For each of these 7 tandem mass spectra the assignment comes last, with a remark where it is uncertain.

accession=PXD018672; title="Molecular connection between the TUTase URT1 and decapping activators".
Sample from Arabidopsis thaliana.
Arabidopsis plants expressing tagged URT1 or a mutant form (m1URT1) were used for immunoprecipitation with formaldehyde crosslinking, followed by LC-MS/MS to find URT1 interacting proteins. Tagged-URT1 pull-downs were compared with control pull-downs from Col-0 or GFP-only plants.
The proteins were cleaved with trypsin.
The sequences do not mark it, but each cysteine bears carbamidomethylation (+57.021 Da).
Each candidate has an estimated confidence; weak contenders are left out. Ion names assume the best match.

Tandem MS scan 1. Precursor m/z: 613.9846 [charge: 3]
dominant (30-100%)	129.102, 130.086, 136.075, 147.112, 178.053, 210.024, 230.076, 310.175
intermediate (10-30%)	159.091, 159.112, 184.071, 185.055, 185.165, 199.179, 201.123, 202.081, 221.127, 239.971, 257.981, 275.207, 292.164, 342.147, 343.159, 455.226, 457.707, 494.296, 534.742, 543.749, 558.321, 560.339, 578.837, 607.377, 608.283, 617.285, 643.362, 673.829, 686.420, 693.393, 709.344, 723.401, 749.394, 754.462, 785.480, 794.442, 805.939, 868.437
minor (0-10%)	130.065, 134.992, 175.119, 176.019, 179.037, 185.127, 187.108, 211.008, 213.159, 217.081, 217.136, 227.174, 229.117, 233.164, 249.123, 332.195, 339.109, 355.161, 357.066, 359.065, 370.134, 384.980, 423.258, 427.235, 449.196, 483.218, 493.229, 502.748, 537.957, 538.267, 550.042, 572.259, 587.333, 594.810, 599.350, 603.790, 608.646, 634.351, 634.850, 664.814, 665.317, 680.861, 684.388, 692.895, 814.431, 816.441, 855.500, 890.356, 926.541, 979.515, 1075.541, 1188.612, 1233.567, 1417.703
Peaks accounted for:
ion	m/z
y1	147.112
y2	310.175
y3	423.258
y4	494.296
y5	607.377
y6	754.462
y7	855.500
y8	926.541
y11(2+)	680.861
y12(2+)	749.394
y13(2+)	805.939
b2	230.076
b3	343.159
b7(2+)	457.707
b8(2+)	493.229
b9(2+)	543.749
b10	1233.567
b10(2+)	617.285
b11(2+)	673.829
b12	1417.703
b12(2+)	709.344
y1-H2O	129.102
y1-NH3	130.086
y2-H2O	292.164
b7-NH3(2+)	449.196
b9-H2O(2+)	534.742
b10-H2O(2+)	608.283
b11-H2O(2+)	664.814
b11-NH3(2+)	665.317
a2	202.081
IA internal	185.127
DI-CO internal	201.123
TF-CO internal	221.127
DI internal	229.117
TF internal	249.123
FIA internal	332.195
HRYD internal	572.259
Imm-Y	136.075
Best match: NDIHRYDATFIAIYK, high, 99%
Formula: C85H126N22O24; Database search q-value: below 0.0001

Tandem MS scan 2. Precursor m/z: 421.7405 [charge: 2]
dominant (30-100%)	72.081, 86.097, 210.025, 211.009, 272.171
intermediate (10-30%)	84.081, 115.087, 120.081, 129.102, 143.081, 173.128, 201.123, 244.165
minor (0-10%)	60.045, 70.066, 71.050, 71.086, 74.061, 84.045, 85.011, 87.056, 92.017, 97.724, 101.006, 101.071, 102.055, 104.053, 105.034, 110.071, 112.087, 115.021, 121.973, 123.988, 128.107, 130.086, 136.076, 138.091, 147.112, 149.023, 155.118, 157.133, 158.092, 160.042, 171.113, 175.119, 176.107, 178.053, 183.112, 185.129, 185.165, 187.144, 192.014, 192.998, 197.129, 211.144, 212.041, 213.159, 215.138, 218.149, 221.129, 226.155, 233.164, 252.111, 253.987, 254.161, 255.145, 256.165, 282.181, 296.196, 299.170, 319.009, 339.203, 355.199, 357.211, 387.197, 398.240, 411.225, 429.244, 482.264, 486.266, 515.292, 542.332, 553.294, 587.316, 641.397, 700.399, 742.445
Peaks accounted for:
ion	m/z
y1	175.119
y2	272.171
y3	387.197
y4	486.266
y5	587.316
y6	700.399
b2	143.081
b3	256.165
b4	357.211
y1-NH3	158.092
y2-H2O	254.161
y2-NH3	255.145
b4-H2O	339.203
b6-H2O	553.294
a2	115.087
Imm-P	70.066
Imm-V	72.081
Imm-T	74.061
Imm-L/I	86.097
Imm-R-NH3	112.087
Best match: AALTVDPR, high, 99%
Formula: C36H63N11O12; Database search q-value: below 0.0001

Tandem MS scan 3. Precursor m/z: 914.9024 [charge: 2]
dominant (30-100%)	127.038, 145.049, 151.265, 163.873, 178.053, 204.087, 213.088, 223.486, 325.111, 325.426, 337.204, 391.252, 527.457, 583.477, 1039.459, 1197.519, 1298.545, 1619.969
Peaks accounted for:
ion	m/z
y10	1039.459
y12	1197.519
y13	1298.545
Best match: GSVSAETGTSQSGSQCSAK, low, 60%

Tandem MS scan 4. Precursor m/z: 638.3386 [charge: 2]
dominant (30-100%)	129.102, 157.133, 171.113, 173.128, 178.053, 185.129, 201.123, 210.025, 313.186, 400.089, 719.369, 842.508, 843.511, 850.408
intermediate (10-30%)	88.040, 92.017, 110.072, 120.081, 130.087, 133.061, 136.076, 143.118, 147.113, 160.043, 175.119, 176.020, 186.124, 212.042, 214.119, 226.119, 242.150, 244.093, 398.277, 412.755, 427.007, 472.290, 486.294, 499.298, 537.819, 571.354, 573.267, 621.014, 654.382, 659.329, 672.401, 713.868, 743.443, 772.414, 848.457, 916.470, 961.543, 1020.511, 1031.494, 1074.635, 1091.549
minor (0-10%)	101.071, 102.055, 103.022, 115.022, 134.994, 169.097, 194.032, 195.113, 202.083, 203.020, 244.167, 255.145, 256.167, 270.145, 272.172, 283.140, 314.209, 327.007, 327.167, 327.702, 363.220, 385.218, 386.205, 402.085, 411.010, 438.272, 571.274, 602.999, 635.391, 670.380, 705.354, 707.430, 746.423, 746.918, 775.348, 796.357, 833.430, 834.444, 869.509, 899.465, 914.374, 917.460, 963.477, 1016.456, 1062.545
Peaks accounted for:
ion	m/z
y1	147.113
y6	719.369
y7	850.408
y8	963.477
y9	1020.511
y10	1091.549
b2	185.129
b3	256.167
b4	313.186
y1-H2O	129.102
y1-NH3	130.087
y3-H2O	385.218
y3-NH3	386.205
a2	157.133
Imm-Q	101.071
Best match: AIAGIMSTQQQK, high, 99%
Formula: C53H94N16O18S; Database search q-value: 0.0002

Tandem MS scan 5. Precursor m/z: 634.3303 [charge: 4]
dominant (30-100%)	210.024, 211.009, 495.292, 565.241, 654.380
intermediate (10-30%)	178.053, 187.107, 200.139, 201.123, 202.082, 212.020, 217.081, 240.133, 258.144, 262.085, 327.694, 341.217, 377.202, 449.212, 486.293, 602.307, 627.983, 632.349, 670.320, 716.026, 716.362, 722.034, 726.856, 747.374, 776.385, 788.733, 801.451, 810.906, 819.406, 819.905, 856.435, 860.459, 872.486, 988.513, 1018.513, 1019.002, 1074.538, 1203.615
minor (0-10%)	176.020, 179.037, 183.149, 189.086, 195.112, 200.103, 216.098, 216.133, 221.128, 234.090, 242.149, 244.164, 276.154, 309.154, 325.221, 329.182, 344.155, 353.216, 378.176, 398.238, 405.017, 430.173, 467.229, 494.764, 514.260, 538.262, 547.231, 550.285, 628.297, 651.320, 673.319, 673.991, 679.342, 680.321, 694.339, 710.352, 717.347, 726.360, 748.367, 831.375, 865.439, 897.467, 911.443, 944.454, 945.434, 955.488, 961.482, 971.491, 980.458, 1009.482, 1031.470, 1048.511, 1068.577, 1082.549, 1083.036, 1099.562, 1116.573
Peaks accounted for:
ion	m/z
y2	244.164
y3	341.217
y4	398.238
y5	495.292
y6	632.349
y7	747.374
y8	860.459
y9	988.513
y9(2+)	494.764
y10	1116.573
y11	1203.615
y11(2+)	602.307
y17(2+)	961.482
y18(2+)	1018.513
y18(3+)	679.342
y19(2+)	1082.549
y19(3+)	722.034
y21(3+)	788.733
b3	258.144
y9-NH3	971.491
y10-NH3	1099.562
y10-NH3(2+)	550.285
b3-H2O	240.133
b4-H2O	353.216
SIQ internal	329.182
SQQ internal	344.155
Best match: GLSIQNESKFNLSQQIDHPGPPK, high, 99%
Formula: C111H176N32O36; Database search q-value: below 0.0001

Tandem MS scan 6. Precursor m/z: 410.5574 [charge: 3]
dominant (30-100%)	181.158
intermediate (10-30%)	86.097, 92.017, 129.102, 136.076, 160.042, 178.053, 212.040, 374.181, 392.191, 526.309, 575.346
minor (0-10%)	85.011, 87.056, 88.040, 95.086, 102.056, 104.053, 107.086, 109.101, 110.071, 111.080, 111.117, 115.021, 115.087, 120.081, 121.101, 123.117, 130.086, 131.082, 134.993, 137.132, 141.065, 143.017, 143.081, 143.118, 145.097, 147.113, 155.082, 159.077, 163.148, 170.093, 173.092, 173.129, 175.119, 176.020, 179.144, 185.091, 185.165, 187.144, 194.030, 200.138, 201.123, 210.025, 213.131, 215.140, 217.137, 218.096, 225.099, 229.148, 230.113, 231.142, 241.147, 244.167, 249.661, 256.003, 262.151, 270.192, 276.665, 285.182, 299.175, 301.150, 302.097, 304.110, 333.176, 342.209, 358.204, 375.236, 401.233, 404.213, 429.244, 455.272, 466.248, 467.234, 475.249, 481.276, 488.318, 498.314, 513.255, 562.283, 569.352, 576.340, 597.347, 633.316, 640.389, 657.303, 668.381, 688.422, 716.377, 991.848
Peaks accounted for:
ion	m/z
y3	333.176
y4	404.213
y5	475.249
y6	562.283
y7	633.316
b2	270.192
b4	455.272
b5	526.309
b6	597.347
b6(2+)	299.175
b7	668.381
a5	498.314
a6	569.352
a7	640.389
Imm-L/I	86.097
Imm-D	88.040
Best match: LRGQAAASAAKAD, fairly high, 90%
Formula: C50H88N18O18; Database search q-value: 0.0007

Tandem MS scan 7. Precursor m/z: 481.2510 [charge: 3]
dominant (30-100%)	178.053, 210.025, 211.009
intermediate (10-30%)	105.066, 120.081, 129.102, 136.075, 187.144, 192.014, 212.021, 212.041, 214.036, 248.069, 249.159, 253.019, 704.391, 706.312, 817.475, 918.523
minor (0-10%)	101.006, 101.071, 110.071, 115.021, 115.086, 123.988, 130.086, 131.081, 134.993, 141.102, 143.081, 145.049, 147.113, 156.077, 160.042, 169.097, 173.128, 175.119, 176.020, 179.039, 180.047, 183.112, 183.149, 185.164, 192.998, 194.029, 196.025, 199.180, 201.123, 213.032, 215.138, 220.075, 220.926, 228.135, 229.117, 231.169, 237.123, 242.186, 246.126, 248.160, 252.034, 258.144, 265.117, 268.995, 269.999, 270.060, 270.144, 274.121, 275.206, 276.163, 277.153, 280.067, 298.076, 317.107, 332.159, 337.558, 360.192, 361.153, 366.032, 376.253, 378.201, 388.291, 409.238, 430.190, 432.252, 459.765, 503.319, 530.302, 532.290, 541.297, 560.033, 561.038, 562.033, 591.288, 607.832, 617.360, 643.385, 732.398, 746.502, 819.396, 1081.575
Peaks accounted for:
ion	m/z
y1	147.113
y2	275.206
y3	388.291
y4	503.319
y5	617.360
y6	704.391
y7	817.475
y7(2+)	409.238
y8	918.523
y8(2+)	459.765
y9(2+)	541.297
b2	248.069
b3	361.153
y1-H2O	129.102
y1-NH3	130.086
y9-H2O(2+)	532.290
a2	220.075
Imm-Y	136.075
Best match: SCLYTISNDIKK, high, 99%
Formula: C62H104N16O21S; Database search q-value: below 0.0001